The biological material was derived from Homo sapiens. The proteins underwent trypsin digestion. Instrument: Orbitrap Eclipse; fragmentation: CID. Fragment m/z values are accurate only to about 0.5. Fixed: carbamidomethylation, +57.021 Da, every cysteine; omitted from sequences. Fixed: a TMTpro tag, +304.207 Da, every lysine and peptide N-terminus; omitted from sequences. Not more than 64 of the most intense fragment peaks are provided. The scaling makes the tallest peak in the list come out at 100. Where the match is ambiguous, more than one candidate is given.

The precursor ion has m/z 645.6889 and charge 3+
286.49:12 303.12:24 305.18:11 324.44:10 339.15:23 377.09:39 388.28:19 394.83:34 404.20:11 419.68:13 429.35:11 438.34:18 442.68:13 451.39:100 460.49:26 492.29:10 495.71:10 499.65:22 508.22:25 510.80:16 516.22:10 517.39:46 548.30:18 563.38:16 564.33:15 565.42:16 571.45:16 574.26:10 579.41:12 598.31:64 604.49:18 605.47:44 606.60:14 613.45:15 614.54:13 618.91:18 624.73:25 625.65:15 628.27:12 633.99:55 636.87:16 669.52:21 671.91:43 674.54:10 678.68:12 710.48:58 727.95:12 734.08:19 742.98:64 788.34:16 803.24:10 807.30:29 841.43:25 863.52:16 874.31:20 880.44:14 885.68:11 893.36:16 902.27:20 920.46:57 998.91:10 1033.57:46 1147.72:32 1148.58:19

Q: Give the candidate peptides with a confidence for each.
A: EFEPLLNW(kyn)M(ox)K
Reliability: good

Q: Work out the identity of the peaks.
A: 394.83 (y3²⁺) | 451.39 (y1) | 508.22 (y5²⁺ or b6-H2O²⁺) | 517.39 (b6²⁺) | 563.38 (b2-H2O) | 574.26 (b7²⁺) | 598.31 (y2) | 613.45 (y7²⁺) | 710.48 (b3) | 734.08 (b9-H2O²⁺) | 742.98 (b9²⁺) | 788.34 (y3) | 807.30 (b4) | 902.27 (y4) | 920.46 (b5) | 1033.57 (b6) | 1147.72 (b7) | 1148.58 (b7 13C)